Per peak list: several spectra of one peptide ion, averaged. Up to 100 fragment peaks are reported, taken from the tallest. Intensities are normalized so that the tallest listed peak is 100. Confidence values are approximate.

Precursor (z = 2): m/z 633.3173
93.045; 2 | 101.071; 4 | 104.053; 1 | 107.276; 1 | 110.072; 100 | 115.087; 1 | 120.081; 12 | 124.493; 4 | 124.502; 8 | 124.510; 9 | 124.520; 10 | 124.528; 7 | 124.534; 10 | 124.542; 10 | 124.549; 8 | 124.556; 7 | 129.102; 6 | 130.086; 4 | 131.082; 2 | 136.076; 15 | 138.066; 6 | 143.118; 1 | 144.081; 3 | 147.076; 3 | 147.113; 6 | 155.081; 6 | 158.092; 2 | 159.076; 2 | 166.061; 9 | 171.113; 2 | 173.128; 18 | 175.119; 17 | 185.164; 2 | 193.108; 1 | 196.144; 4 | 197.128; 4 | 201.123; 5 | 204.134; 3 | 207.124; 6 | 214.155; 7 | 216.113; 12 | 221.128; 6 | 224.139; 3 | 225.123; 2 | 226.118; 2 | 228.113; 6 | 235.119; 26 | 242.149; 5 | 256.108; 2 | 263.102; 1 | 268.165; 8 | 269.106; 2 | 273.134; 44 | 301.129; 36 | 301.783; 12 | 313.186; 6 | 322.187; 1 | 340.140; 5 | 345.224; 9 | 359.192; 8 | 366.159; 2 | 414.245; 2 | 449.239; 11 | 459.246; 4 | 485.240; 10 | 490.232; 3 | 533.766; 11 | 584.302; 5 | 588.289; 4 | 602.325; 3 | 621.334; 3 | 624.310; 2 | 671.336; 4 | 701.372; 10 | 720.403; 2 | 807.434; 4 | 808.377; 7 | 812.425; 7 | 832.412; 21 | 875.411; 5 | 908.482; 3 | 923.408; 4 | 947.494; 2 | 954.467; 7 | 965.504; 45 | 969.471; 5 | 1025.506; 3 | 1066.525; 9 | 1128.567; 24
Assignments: 175.119: y1 | 345.224: y3 | 621.334: y5 | 720.403: y6 | 807.434: y7 | 908.482: y8 | 965.504: y9 | 1128.567: y10 | 301.129: b2 | 158.092: y1-NH3 | 947.494: y9-H2O | 340.140: b3-H2O | 273.134: a2 | 624.310: precursor-H2O++ | 131.082: internal-GT-CO | 143.118: internal-GI-CO | 159.076: internal-GT | 171.113: internal-GI | 110.072: imm(H) | 120.081: imm(F) | 136.076: imm(Y)
Putative peptide: HYGTSVFEGIR, probability 99%
Calculated mass: 1264.6200 Da
Explained intensity: 45%
Cleavages seen: 8 of 10
Protein: Branched-chain-amino-acid aminotransferase (ilvE, P0AB80)
Order taken from the database: F7-E8, G9-I10

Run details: The sample material stems from Escherichia coli. The method of fragmentation was HCD.